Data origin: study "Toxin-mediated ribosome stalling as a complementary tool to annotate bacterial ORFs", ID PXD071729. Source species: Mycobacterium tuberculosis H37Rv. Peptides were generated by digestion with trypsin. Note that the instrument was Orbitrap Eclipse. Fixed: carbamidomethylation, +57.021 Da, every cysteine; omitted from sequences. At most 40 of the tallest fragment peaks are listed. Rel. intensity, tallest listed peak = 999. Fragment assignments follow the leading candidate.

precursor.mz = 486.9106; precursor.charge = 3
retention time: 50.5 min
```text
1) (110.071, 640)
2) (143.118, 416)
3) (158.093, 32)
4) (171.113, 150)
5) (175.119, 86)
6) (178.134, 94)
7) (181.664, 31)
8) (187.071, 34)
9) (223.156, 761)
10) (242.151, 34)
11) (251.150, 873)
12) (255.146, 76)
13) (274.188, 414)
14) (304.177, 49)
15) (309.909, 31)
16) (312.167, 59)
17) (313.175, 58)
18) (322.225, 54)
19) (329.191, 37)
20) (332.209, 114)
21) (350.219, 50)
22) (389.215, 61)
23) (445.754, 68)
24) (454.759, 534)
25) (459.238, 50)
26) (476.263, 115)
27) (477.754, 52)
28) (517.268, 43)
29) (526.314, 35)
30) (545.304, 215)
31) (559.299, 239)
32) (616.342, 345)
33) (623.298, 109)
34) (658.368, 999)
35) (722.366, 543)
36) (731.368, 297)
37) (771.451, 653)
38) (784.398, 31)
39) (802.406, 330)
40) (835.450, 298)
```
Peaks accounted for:
- 175.12: y1 +R
- 517.27: y5
- 476.26: b4
- 722.37: b6 +VM(ox)
- 158.09: y1-NH3
- 459.24: b4-NH3
- 658.37: b6-CH4SO
- 110.07: immonium H
Plausible peptides:
  HPLQVM(ox)YGVGGER: highly likely, 85%
  another sequence or form: less likely, 15%
PTMs: oxidation on M6
Formula: C63H99N19O19S
Precursor mass error: +1.0 ppm
Taxon: Mycobacterium tuberculosis
Order not fixed by the main ion series: H1-Q4, V5-M6, Y7-G8, V9-E12
Apparently also in the isolation window: HLVM(ox)FGPR (2+), giving b2 251.15, y3 329.19, b3 350.22, y5 623.30, y7 835.45